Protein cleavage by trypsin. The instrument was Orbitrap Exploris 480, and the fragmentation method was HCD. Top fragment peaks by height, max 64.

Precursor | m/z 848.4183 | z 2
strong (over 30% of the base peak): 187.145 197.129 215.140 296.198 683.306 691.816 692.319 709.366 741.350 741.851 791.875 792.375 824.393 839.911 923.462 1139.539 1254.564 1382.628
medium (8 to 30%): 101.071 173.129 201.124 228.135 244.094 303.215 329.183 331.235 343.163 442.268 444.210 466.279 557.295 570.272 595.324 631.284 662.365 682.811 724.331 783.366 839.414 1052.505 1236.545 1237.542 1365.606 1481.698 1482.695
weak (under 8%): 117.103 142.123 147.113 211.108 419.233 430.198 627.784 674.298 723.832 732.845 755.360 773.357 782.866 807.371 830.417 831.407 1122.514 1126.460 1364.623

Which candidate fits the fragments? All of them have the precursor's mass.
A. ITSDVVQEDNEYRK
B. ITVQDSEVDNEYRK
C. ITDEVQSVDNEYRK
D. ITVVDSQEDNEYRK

Answer: B, ITVQDSEVDNEYRK. The matched b and y ions number 10 for A, 20 for B, 12 for C and 12 for D.

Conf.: firm
Marked peaks:
101.071,Q immonium
147.113,y1
173.129,int TV-CO
187.145,a2
197.129,b2-H2O
201.124,int TV
215.140,b2
228.135,int VQ
244.094,int QD
296.198,b3-H2O
303.215,y2
329.183,int TVQ
343.163,int VQD
430.198,int VQDS
442.268,b4
444.210,int TVQD
466.279,y3
557.295,b5
570.272,y9^2
595.324,y4
627.784,y10^2
682.811,y11-H2O^2
683.306,y11-NH3^2
691.816,y11^2
692.319,y11^2+i
709.366,y5
741.350,y12^2
741.851,y12^2+i
755.360,b7-H2O
782.866,y13-H2O^2
783.366,y13-NH3^2
791.875,y13^2
792.375,y13^2+i
807.371,y6-NH3
824.393,y6
839.414,parent-H2O^2
839.911,parent-NH3^2
923.462,y7
1052.505,y8
1122.514,y9-NH3
1139.539,y9
1236.545,y10-H2O
1237.542,y10-NH3
1254.564,y10
1364.623,y11-H2O
1365.606,y11-NH3
1382.628,y11
1481.698,y12
1482.695,y12+i